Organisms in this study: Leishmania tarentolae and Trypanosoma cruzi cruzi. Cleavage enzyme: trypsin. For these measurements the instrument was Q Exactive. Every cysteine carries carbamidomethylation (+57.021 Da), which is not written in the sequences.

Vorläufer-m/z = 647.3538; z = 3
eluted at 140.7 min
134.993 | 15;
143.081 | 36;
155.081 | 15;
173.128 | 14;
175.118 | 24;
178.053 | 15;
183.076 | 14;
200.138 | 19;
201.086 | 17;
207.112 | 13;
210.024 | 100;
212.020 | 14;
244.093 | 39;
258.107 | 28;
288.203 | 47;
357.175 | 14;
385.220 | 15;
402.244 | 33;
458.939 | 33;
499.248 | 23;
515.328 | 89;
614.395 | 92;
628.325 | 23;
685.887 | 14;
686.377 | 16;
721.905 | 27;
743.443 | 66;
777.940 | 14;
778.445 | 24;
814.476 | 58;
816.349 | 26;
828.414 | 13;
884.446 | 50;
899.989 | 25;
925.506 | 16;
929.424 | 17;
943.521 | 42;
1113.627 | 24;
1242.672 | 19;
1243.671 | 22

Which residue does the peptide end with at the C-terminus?
Arginine (R)

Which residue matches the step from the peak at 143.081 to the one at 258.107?
The spacing comes out at 115.026. That corresponds to aspartate (D), residue mass 115.027.

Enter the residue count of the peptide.
It contains 18 residues.

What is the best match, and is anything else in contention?
AADQLAKEGIEAEVINLR, confident, 99%

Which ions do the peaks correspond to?
175.118 y1
288.203 y2
402.244 y3
515.328 y4
614.395 y5
743.443 y6
814.476 y7
943.521 y8
1113.627 y10
1242.672 y11
685.887 y12++
777.940 y14++
143.081 b2
258.107 b3
499.248 b5
884.446 b9
385.220 y3-NH3
925.506 y8-H2O
183.076 int. EA-H2O
200.138 int. AK
201.086 int. EA
244.093 int. DQ
357.175 int. DQL
778.445 y14++ isotope
1243.671 y11 isotope

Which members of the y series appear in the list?
y1, y2, y3, y4, y5, y6, y7, y8, y10, y11, y12 and y14.

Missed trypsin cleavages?
The chain stayed uncut after K7, which makes 1.

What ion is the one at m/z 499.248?
m/z 499.248 is due to b5, that is, the first 5 residues (AADQL), charge 1+.